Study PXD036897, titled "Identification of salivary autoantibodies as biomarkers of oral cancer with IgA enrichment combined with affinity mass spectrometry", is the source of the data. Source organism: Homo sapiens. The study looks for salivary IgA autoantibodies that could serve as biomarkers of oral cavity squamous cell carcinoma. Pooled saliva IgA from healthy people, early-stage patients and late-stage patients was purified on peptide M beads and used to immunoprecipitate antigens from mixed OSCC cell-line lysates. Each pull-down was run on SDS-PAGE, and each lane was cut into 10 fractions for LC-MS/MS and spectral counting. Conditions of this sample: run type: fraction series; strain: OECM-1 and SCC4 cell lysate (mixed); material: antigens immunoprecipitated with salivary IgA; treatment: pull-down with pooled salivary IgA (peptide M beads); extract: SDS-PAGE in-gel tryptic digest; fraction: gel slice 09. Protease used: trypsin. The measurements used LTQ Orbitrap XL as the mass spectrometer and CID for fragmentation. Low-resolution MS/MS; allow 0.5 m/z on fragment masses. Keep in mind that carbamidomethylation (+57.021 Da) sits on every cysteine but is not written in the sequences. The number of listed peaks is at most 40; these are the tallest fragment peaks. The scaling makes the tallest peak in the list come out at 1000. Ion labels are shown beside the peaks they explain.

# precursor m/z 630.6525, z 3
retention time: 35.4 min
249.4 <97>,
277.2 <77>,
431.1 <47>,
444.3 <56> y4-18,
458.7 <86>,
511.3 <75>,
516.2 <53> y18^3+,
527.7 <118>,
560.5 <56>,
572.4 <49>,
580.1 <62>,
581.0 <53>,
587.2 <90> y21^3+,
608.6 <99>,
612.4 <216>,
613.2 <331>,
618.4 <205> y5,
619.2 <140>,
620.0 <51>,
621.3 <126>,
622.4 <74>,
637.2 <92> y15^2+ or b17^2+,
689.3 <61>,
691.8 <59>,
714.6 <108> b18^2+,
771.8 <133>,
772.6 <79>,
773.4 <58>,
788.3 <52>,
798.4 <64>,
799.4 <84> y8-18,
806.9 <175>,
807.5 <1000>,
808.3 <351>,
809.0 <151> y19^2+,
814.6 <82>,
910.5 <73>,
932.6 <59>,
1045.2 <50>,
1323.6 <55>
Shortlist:
1. MAAAAMAAAAGGGAGAARSLSR, 90%
Modified residues: none | Theoretical neutral mass: 1888.9360 Da | Bond coverage: 5 of 21 | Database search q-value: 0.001 | Observed mass: 1888.936 Da